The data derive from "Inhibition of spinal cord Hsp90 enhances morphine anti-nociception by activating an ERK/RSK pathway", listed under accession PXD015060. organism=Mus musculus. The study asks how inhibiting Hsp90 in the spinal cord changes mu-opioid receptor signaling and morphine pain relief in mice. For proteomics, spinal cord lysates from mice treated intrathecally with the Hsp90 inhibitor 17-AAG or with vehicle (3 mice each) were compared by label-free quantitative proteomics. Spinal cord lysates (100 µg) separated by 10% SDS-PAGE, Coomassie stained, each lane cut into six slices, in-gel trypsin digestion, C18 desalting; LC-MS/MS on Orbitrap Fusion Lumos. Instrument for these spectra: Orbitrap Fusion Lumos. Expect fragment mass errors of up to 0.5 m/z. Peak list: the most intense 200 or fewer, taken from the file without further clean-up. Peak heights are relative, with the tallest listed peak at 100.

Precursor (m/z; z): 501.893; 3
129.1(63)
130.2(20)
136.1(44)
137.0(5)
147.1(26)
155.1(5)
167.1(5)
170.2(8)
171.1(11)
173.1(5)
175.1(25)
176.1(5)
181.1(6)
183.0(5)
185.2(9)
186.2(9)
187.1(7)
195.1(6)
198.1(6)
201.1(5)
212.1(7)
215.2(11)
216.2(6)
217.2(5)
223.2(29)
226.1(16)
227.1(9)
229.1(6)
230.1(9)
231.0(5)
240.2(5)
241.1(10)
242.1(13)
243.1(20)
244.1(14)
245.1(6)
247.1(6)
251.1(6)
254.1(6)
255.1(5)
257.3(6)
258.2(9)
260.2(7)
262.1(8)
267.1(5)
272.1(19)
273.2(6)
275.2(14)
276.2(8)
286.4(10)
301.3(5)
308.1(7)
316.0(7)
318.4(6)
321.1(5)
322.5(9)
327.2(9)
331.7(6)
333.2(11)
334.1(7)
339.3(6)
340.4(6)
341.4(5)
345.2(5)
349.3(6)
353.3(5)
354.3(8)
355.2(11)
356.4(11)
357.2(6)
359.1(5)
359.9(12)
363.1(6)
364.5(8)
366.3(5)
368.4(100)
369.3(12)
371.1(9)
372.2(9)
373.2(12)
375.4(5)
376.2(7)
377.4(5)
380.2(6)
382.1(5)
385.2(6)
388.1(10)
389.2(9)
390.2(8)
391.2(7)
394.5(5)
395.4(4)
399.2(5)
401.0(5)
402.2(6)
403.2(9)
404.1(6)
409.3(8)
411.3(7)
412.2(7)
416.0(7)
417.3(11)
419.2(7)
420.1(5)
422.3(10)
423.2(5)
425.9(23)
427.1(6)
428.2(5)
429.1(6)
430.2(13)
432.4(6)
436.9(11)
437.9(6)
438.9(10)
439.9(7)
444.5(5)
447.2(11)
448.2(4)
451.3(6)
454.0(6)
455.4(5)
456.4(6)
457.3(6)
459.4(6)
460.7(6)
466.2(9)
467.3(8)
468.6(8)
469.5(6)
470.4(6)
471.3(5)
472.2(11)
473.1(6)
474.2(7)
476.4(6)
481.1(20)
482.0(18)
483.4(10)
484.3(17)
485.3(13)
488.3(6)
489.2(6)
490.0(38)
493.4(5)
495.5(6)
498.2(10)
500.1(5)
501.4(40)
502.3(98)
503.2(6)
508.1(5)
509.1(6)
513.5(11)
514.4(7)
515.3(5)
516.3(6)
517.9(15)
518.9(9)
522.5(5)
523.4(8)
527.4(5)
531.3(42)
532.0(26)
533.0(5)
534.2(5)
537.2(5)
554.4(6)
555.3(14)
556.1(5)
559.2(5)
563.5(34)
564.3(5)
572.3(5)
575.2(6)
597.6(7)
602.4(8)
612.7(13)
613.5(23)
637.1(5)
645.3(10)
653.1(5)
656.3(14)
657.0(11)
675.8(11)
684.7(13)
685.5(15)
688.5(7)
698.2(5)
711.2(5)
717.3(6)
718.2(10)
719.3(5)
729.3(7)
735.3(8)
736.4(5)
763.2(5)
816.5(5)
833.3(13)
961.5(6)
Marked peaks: y1 +R = 175.1, y2 +P = 272.1, y6 = 735.3, y6^2+ = 368.4, y7^2+ +D = 425.9, y8^2+ +Q = 490.0, y9^2+ +M[+15.9949] = 563.5, b2 +AG = 129.1, Imm-Y = 136.1, y6 isotope = 736.4
Proposed peptide: AGSYM[+15.9949]QDYGSRPR - very high
PTMs: oxidation on M5
Formula: C62H94N20O22S
Monoisotopic mass: 1502.6572 Da
Backbone bonds with an ion: 7 of 12
Protein match: Huntingtin-associated protein 1 (Hap1, O35668)
Location: 378-390
Taxon: Mus musculus
Neutral mass: 1502.657 Da